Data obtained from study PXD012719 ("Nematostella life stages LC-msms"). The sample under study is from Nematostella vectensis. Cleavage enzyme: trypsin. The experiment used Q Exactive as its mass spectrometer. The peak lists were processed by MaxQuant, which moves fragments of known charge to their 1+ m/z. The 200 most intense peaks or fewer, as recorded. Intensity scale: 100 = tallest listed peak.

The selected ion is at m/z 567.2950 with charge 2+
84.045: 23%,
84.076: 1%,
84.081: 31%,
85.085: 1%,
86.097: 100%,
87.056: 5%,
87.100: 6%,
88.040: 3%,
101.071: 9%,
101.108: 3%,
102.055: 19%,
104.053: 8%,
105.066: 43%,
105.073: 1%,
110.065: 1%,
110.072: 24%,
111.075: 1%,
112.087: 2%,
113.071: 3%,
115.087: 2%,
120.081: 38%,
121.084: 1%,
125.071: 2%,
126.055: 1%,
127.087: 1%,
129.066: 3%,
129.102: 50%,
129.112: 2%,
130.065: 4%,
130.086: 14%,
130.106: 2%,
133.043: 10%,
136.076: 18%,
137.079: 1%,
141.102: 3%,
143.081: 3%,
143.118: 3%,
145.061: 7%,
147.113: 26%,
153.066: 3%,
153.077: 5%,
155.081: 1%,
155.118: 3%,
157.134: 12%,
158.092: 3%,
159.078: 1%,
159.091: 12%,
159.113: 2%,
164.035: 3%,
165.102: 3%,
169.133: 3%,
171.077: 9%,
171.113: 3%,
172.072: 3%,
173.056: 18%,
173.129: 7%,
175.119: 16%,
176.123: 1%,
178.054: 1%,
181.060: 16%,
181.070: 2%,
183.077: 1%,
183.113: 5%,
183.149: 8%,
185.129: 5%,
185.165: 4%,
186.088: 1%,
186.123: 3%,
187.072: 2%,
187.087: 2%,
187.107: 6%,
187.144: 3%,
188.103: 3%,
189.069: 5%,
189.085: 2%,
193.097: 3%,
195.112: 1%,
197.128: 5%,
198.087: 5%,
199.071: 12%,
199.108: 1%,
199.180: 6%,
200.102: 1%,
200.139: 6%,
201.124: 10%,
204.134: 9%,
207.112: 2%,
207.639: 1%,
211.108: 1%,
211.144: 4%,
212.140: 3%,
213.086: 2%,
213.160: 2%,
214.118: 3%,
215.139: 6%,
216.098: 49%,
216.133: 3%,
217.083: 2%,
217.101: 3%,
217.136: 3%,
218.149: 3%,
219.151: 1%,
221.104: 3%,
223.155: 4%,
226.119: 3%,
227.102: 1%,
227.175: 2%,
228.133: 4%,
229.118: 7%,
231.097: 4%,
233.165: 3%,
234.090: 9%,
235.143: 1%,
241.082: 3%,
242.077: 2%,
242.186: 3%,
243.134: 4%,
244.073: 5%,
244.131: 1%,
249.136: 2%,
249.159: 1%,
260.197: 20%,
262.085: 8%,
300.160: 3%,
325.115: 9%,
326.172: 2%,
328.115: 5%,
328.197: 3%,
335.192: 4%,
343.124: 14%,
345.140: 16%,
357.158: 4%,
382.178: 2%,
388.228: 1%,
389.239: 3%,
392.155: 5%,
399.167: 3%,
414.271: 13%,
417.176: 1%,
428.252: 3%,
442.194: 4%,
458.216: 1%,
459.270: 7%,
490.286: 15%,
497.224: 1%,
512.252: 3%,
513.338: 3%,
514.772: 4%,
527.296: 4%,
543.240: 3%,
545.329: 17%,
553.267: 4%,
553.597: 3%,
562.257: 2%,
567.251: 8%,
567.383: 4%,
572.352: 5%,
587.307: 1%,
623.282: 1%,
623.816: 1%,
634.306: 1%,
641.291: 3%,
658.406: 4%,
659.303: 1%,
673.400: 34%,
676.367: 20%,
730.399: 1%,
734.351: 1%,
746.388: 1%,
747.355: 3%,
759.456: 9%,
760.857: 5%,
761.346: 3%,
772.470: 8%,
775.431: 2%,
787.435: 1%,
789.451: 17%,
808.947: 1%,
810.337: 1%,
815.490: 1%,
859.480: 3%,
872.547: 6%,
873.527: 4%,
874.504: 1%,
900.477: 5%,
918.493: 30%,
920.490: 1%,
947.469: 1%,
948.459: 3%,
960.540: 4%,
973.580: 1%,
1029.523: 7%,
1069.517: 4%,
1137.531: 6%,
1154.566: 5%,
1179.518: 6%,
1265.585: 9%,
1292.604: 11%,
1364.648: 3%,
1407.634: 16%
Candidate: SQELWTEIK, probability 99%
Modifications: none; Elemental formula: C51H80N12O17; Calculated monoisotopic mass: 1132.5764 Da; Precursor error: -0.9 ppm; Explained intensity: 39%; Cleavages seen: 7 of 8; From protein: Exportin-2 (NEMVEDRAFT_v1g185581, A7S4K7); Protein positions: 124-132; Precursor neutral mass: 1132.575 Da; Order not shown by the fragments: S1-Q2
Assignments:
84.045 Imm-E-H2O
84.081 Imm-K-NH3
85.085 Imm-K-NH3 M+1
86.097 Imm-L/I
87.100 Imm-L/I M+1
101.071 Imm-Q
101.108 Imm-K
102.055 Imm-E
129.102 y1-H2O
130.086 y1-NH3
147.113 y1
159.091 Imm-W
188.103 a2
198.087 b2-H2O
199.071 b2-NH3
216.098 b2
217.101 b2 M+1
242.186 y2-H2O
260.197 y2
328.115 b3-NH3
345.140 b3
389.239 y3
399.167 int. WTE-H2O
417.176 int. WTE
490.286 y4
514.772 y8-H2O^2+
676.367 y5
789.451 y6
900.477 y7-H2O
918.493 y7
1029.523 y8-NH3